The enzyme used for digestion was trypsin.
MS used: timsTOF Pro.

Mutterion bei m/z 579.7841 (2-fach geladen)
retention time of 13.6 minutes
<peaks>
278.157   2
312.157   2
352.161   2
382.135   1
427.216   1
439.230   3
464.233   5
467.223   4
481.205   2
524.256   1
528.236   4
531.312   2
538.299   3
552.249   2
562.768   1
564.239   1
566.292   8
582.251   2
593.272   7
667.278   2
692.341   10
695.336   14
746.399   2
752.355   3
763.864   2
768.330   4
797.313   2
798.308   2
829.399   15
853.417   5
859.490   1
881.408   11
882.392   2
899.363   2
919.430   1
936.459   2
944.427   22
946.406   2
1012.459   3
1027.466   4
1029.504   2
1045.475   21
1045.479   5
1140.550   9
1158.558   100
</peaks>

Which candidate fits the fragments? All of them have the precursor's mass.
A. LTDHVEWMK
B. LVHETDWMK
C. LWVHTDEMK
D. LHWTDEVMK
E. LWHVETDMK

Candidate A, LTDHVEWMK. Per candidate, the matched b and y ions number 12 for A, 7 for B, 4 for C, 4 for D and 4 for E.

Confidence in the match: near certain, 99%
Labelled peaks:
278.157: y2
312.157: b3-H2O
352.161: int(DHV)
439.230: a4
464.233: y3
467.223: b4
481.205: int(DHVE)
538.299: a5
566.292: b5
593.272: y4
692.341: y5
695.336: b6
829.399: y6
853.417: a7
881.408: b7
944.427: y7
1012.459: b8
1027.466: y8-H2O
1045.479: y8
1158.558: parent